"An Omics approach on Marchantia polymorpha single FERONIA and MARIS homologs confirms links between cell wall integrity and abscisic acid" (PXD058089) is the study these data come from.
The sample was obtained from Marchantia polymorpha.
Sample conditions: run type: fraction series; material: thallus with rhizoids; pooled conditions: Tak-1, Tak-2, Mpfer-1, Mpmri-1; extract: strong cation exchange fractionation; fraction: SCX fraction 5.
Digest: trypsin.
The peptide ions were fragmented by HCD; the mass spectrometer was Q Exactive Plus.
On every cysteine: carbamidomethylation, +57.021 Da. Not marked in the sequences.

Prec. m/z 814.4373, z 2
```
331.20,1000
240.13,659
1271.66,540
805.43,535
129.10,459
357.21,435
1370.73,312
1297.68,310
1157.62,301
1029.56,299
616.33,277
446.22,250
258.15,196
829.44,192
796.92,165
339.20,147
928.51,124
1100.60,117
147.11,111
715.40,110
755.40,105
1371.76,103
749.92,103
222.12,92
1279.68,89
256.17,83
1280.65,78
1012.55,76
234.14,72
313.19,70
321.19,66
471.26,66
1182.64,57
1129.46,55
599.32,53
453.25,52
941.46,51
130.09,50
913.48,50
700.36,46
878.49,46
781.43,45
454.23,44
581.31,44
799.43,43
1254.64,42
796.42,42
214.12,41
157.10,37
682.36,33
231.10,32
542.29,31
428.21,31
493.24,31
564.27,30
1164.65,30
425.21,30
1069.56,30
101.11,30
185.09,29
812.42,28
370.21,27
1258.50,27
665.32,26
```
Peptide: EKVNGATVNVGIDPSK
Confidence: 99%
Mods: none
From protein: KOW domain-containing protein (AXG93_3256s1440, A0A176VK13)
Location: 144-159
Neutral mass: 1626.860 Da
Peak identities: {"imm. K": 101.11, "y1-H2O": 129.10, "y1-NH3": 130.09, "y1": 147.11, "internal VG": 157.10, "internal PS": 185.09, "internal VN": 214.12, "y2": 234.14, "b2-H2O": 240.13, "b2": 258.15, "y3-H2O": 313.19, "y3": 331.20, "b3-H2O": 339.20, "b3": 357.21, "internal VNVG": 370.21, "y4-H2O": 428.21, "y4": 446.22, "b4-H2O": 453.25, "b4-NH3": 454.23, "b4": 471.26, "b6-H2O": 581.31, "b6": 599.32, "y6": 616.33, "b7": 700.36, "y7": 715.40, "y15^2": 749.92, "b8-H2O": 781.43, "b8": 799.43, "parent-H2O^2": 805.43, "y8-NH3": 812.42, "y8": 829.44, "b9": 913.48, "y9": 928.51, "b10": 1012.55, "y10": 1029.56, "b11": 1069.56, "y11": 1100.60, "y12": 1157.62, "b12-H2O": 1164.65, "b12": 1182.64, "y13-NH3": 1254.64, "y13": 1271.66, "b13-NH3": 1280.65, "b13": 1297.68, "y14": 1370.73}